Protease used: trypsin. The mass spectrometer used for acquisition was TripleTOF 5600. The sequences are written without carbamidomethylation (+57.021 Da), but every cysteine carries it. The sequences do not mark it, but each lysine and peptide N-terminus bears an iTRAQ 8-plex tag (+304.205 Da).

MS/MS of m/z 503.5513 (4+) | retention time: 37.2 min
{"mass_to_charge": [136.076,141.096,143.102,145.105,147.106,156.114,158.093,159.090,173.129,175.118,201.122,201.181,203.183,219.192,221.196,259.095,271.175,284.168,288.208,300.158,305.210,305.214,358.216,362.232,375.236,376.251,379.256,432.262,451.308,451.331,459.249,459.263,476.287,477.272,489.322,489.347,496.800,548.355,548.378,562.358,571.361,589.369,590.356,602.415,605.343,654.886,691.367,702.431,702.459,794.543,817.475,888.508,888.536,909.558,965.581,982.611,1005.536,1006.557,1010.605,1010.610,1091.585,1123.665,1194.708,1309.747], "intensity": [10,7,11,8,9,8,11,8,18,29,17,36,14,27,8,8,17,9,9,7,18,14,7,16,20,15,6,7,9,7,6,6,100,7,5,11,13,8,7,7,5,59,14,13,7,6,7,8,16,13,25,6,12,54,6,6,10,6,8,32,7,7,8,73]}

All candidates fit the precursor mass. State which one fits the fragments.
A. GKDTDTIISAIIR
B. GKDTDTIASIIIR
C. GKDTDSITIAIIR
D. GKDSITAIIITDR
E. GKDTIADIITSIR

Option E, GKDTIADIITSIR. Matched b and y ion counts: 6 for A, 6 for B, 6 for C, 4 for D and 15 for E.

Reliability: 99%
Peak identities:
y1	175.118
y2	288.208
y3	375.236
y4	476.287
y5	589.369
y6	702.459
y7	817.475
y8	888.508
b1	362.232
b2	794.543
b3	909.558
b4	1010.610
b5++	562.358
b6	1194.708
b7	1309.747
y1-NH3	158.093
y2-NH3	271.175
y4-NH3	459.249
y5-H2O	571.361
b4-H2O++	496.800
a4	982.611
internal SI-CO	173.129
internal SI	201.122
internal IAD	300.158
tag ion	305.214